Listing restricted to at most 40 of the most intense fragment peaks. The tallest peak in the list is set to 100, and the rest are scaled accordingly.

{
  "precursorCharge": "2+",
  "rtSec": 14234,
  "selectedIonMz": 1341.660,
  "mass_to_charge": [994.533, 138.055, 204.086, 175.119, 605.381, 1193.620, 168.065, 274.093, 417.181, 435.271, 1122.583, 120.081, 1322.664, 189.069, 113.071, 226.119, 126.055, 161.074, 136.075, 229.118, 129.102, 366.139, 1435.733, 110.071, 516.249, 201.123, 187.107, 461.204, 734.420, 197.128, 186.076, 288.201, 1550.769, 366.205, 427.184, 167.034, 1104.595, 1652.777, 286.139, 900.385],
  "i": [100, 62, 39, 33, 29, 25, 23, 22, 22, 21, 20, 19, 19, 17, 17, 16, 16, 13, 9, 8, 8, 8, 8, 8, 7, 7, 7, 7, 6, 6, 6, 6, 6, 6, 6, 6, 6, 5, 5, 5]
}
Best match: GMLDVADESLTDLEAQPYEAVFLR (fairly high)
PTMs: none
Theoretical neutral mass: 2681.2894 Da
Share of listed intensity explained: 63%
Backbone bonds with an ion: 14 of 23
From protein: Endoplasmic reticulum protein SC65 (P3H4, Q92791)
Species: Homo sapiens
Observed mass: 2681.305 Da
Residues whose order the peaks leave open: G1-M2, L3-D4, A6-T11, P17-Y18, A20-V21
Annotated peaks:
120.081  immonium F
136.075  immonium Y
161.074  a2
175.119  y1
189.069  b2
201.123  int(SL)
226.119  int(QP)
229.118  int(LD)
286.139  int(DVA)
288.201  y2
417.181  b4
435.271  y3
461.204  int(PYEA)
516.249  b5
605.381  y5
734.420  y6
900.385  b9-H2O
994.533  y8
1104.595  y9-H2O
1122.583  y9
1193.620  y10
1322.664  y11
1435.733  y12
1550.769  y13

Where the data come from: Sample origin: Homo sapiens. Experimental condition: material: primary fibroblasts; treatment: untreated control; extract: cytoplasmic fraction; method: LC-MS/MS data-dependent, Q Exactive, label-free. Fragmentation type: HCD.